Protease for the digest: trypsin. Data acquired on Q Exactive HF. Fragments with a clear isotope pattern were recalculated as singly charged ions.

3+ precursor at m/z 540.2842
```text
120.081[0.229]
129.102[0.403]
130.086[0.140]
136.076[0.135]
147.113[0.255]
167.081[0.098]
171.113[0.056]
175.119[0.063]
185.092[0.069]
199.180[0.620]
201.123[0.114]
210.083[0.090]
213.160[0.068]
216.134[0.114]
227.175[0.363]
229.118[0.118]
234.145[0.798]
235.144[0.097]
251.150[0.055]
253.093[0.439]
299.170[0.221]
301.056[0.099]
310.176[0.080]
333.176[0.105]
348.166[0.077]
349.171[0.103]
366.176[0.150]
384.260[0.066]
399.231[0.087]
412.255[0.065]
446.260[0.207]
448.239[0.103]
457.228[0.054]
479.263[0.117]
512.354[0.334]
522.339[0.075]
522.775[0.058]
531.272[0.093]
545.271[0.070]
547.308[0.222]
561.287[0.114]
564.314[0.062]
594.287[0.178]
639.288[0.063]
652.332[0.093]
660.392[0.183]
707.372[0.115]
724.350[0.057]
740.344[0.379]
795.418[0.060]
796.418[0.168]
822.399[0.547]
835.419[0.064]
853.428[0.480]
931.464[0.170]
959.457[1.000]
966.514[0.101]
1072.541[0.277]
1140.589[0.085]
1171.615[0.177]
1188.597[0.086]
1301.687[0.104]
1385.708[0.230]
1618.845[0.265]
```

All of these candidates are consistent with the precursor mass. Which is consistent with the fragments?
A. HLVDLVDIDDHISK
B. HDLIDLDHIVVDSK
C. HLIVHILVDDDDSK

The answer is HDLIDLDHIVVDSK, option B. Matching b and y ions: 4 for A, 18 for B and 5 for C.

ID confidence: confident, 99%
What each peak is:
ion	m/z
y1-H2O	129.102
y1-NH3	130.086
y1	147.113
LI-CO internal	199.180
DL-CO internal	201.123
IV internal	213.160
y2-H2O	216.134
LI internal	227.175
DL internal	229.118
y2	234.145
HI internal	251.150
b2	253.093
b3-H2O	348.166
y3	349.171
b3	366.176
y7²⁺	399.231
y4	448.239
DLID internal	457.228
b4	479.263
y5	547.308
b5	594.287
y6	660.392
b6	707.372
b7	822.399
a8	931.464
b8	959.457
b9	1072.541
y10	1140.589
b10	1171.615
b12	1385.708
precursor	1618.845